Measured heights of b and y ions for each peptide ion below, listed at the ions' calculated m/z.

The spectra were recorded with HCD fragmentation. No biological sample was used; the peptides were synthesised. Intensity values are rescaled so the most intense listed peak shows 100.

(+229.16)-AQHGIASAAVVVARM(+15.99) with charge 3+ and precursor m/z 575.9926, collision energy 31
166.053 : 13 (y1)
283.666 : 19 (b3 2+)
301.207 : 2 (b1)
312.177 : 100 (b4 2+)
322.154 : 2 (y2)
368.719 : 48 (b5 2+)
393.191 : 7 (y3)
404.237 : 60 (b6 2+)
429.266 : 10 (b2)
447.753 : 25 (b7 2+)
483.272 : 26 (b8 2+)
492.260 : 16 (y4)
518.790 : 53 (b9 2+)
566.325 : 13 (b3)
568.325 : 14 (b10 2+)
591.328 : 31 (y5)
617.859 : 5 (b11 2+)
623.346 : 13 (b4)
690.397 : 21 (y6)
736.430 : 5 (b5)
761.434 : 22 (y7)
807.467 : 3 (b6)
832.471 : 10 (y8)
919.503 : 14 (y9)
990.540 : 14 (y10)
1036.574 : 2 (b9)
1103.624 : 2 (y11)

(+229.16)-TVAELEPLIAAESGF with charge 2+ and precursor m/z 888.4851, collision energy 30
166.086 : 8 (y1)
223.108 : 6 (y2)
310.140 : 9 (y3)
331.218 : 1 (b1)
430.286 : 3 (b2)
439.182 : 3 (y4)
501.323 : 4 (b3)
510.219 : 2 (y5)
581.257 : 3 (y6)
630.366 : 12 (b4)
743.450 : 17 (b5)
872.493 : 100 (b6)
904.477 : 3 (y9)
969.545 : 3 (b7)
1082.630 : 36 (b8)
1195.714 : 14 (b9)
1266.751 : 8 (b10)
1337.788 : 3 (b11)
1466.830 : 1 (b12)

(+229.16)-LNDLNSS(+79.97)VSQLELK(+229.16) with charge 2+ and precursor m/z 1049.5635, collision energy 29
343.254 : 26 (b1)
376.276 : 100 (y1)
457.297 : 8 (b2)
489.360 : 53 (y2)
572.324 : 88 (b3)
618.402 : 27 (y3)
685.408 : 24 (b4)
731.486 : 22 (y4)
799.451 : 33 (b5)
859.545 : 6 (y5)
886.483 : 13 (b6)
1045.646 : 23 (y7)
1299.676 : 8 (y9)
1480.725 : 8 (b11)
1526.803 : 8 (y11)
1722.851 : 5 (b13)

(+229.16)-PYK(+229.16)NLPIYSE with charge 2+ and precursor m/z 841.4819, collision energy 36
148.060 : 6 (y1)
235.092 : 7 (y2)
398.156 : 5 (y3)
490.286 : 3 (b2)
537.839 : 100 (b5 2+)
586.366 : 23 (b6 2+)
608.293 : 6 (y5)
642.908 : 56 (b7 2+)
724.439 : 15 (b8 2+)
767.955 : 10 (b9 2+)
847.544 : 2 (b3)
961.587 : 10 (b4)
1074.671 : 8 (b5)
1284.808 : 1 (b7)

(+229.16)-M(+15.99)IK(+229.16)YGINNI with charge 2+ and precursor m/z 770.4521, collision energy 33
132.102 : 1 (y1)
246.145 : 12 (y2)
360.188 : 18 (y3)
377.206 : 35 (b1)
490.290 : 14 (b2)
505.809 : 24 (b4 2+)
530.293 : 2 (y5)
534.320 : 28 (b5 2+)
590.862 : 59 (b6 2+)
647.883 : 73 (b7 2+)
693.357 : 8 (y6)
704.905 : 100 (b8 2+)
847.548 : 8 (b3)
1010.611 : 3 (b4)
1050.615 : 21 (y7)
1067.632 : 3 (b5)
1163.699 : 16 (y8)
1180.716 : 5 (b6)
1294.759 : 3 (b7)

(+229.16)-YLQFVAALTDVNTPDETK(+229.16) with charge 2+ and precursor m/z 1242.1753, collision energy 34
376.276 : 54 (y1)
393.234 : 46 (b1)
477.323 : 29 (y2)
506.318 : 38 (b2)
606.366 : 66 (y3)
634.376 : 71 (b3)
721.393 : 8 (y4)
781.445 : 80 (b4)
818.446 : 100 (y5)
880.513 : 85 (b5)
919.493 : 19 (y6)
951.550 : 67 (b6)
1022.587 : 60 (b7)
1033.536 : 21 (y7)
1132.605 : 44 (y8)
1135.671 : 37 (b8)
1236.719 : 13 (b9)
1247.632 : 28 (y9)
1348.679 : 37 (y10)
1351.746 : 30 (b10)
1450.814 : 12 (b11)
1461.763 : 19 (y11)
1532.801 : 21 (y12)
1603.838 : 25 (y13)
1665.905 : 12 (b13)

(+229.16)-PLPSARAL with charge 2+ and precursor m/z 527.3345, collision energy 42
132.102 : 26 (y1)
203.139 : 15 (y2)
327.223 : 6 (b1)
426.269 : 38 (b6 2+)
430.277 : 9 (y4)
440.307 : 100 (b2)
461.787 : 7 (b7 2+)
614.362 : 70 (y6)
624.392 : 43 (b4)
695.429 : 24 (b5)
727.446 : 18 (y7)

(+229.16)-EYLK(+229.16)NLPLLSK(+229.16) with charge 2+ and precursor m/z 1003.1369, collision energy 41
359.213 : 46 (b1)
376.276 : 33 (y1)
463.308 : 50 (y2)
522.276 : 51 (b2)
553.834 : 21 (b5 2+)
576.392 : 28 (y3)
610.376 : 24 (b6 2+)
635.360 : 34 (b3)
658.903 : 4 (b7 2+)
685.960 : 5 (y8 2+)
689.476 : 8 (y4)
715.445 : 12 (b8 2+)
742.502 : 5 (y9 2+)
771.987 : 3 (b9 2+)
786.529 : 92 (y5)
824.034 : 6 (y10 2+)
899.613 : 16 (y6)
992.618 : 40 (b4)
1013.656 : 15 (y7)
1106.661 : 100 (b5)
1219.745 : 37 (b6)
1316.798 : 4 (b7)
1370.914 : 6 (y8)
1429.882 : 8 (b8)
1483.998 : 2 (y9)
1542.966 : 4 (b9)
1629.998 : 1 (b10)
1647.061 : 2 (y10)

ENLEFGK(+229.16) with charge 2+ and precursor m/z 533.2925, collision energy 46
244.093 : 62 (b2)
357.177 : 6 (b3)
376.276 : 28 (y1)
433.297 : 100 (y2)
580.366 : 62 (y3)
709.408 : 14 (y4)
822.492 : 2 (y5)

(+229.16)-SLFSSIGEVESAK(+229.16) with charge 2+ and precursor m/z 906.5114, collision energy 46
317.202 : 100 (b1)
376.276 : 26 (y1)
430.286 : 56 (b2)
447.313 : 12 (y2)
534.345 : 17 (y3)
577.355 : 35 (b3)
663.387 : 11 (y4)
664.387 : 30 (b4)
751.419 : 24 (b5)
762.456 : 5 (y5)
864.503 : 5 (b6)
891.498 : 1 (y6)
921.524 : 9 (b7)
948.520 : 5 (y7)
1050.567 : 7 (b8)
1149.635 : 1 (b9)

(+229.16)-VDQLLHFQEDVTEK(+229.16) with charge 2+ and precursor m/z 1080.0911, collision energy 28
376.276 : 67 (y1)
444.266 : 67 (b2)
685.408 : 67 (b4)
705.434 : 67 (y4)
798.492 : 100 (b5)
935.551 : 67 (b6)
1082.620 : 33 (b7)
1224.631 : 67 (y8)
1361.690 : 67 (y9)

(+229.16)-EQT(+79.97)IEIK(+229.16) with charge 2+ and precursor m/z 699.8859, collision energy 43
359.213 : 76 (b1)
376.276 : 100 (y1)
487.271 : 37 (b2)
489.360 : 49 (y2)
618.402 : 38 (y3)
731.486 : 21 (y4)

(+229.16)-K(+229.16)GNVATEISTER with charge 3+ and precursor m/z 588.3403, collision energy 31
175.119 : 49 (y1)
294.218 : 7 (b1 2+)
322.728 : 2 (b2 2+)
379.750 : 21 (b3 2+)
405.209 : 1 (y3)
429.284 : 39 (b4 2+)
464.803 : 38 (b5 2+)
492.241 : 9 (y4)
515.326 : 21 (b6 2+)
579.848 : 100 (b7 2+)
605.325 : 23 (y5)
636.390 : 46 (b8 2+)
679.906 : 24 (b9 2+)
730.430 : 11 (b10 2+)
734.368 : 8 (y6)
794.951 : 47 (b11 2+)
835.416 : 25 (y7)
906.453 : 23 (y8)
1005.521 : 7 (y9)
1176.585 : 6 (y11)